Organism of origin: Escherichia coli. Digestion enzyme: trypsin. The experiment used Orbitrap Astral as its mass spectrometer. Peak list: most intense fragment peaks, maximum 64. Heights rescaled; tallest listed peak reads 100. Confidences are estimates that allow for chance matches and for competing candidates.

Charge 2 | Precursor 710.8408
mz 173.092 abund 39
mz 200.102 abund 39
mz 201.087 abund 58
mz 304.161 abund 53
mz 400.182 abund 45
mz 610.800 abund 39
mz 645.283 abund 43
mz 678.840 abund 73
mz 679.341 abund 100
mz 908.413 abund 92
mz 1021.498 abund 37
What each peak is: 304.16 [y2 +Q(+0.98)R] | 908.41 [y7] | 1021.50 [y8 +I] | 610.80 [y10^2 +AQ] | 201.09 [b2 +AE] | 400.18 [b4 +AQ] | 645.28 [y5-CH4SO] | 173.09 [a2] | 678.84 [precursor-CH4SO^2] | 200.10 [AQ internal] | 679.34 [precursor-CH4SO^2 M+1]
Proposed peptide: AEAQIAKM(+15.99)EEQ(+0.98)R, probability 0.85
Elemental formula: C57H97N17O23S | Mass error: +0.5 ppm | Explained intensity: 100% | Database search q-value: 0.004 | From protein: Periplasmic chaperone Spy (spy, Q8XDZ4) | Protein positions: 101-112 | Observed mass: 1419.667 Da